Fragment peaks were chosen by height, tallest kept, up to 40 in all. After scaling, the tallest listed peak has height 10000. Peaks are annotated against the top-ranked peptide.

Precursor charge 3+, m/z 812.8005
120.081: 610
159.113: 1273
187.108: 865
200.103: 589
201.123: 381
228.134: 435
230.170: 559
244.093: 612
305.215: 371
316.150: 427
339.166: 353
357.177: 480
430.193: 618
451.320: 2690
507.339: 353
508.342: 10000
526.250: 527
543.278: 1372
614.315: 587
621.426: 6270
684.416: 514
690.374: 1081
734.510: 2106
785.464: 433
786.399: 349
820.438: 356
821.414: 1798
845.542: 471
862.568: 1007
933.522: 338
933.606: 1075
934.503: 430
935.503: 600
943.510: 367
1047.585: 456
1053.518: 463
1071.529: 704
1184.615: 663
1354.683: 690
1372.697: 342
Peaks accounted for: 159.113 -> a2, 187.108 -> b2, 200.103 -> int. AQ, 201.123 -> int. SL, 228.134 -> int. NL, 244.093 -> int. EN, 305.215 -> whole tag, 316.150 -> b3, 339.166 -> int. ENL-H2O, 357.177 -> int. ENL, 430.193 -> b4, 451.320 -> y1, 508.342 -> y2, 526.250 -> b5-NH3, 543.278 -> b5, 614.315 -> b6, 621.426 -> y3, 734.510 -> y4, 786.399 -> b8, 845.542 -> y5-NH3, 862.568 -> y5, 933.606 -> y6, 1071.529 -> b11-H2O, 1184.615 -> b12-H2O, 1372.697 -> b14-H2O
Top candidate: SVENLATATTTLTSLAQLLGK(tmtpro), 99%
Calculated monoisotopic mass: 2435.3808 Da | Bond coverage: 12 of 20 | From protein: GPI-anchor transamidase component PIGS (Pigs, Q5XI31) | Location: 431-451 | Organism: Rattus norvegicus | Order not shown by the fragments: S1-V2, T7-A8, T9-L15

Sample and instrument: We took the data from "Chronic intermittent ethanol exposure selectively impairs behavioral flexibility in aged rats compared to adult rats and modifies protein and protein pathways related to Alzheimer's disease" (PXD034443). Source species: Rattus norvegicus. Sample details: material: hippocampus; time: young adult (8 weeks old at start); tmt mix: ethanol gavage and water gavage rats; fraction: 20. The digest was prepared with trypsin. The instrument used was Q Exactive HF.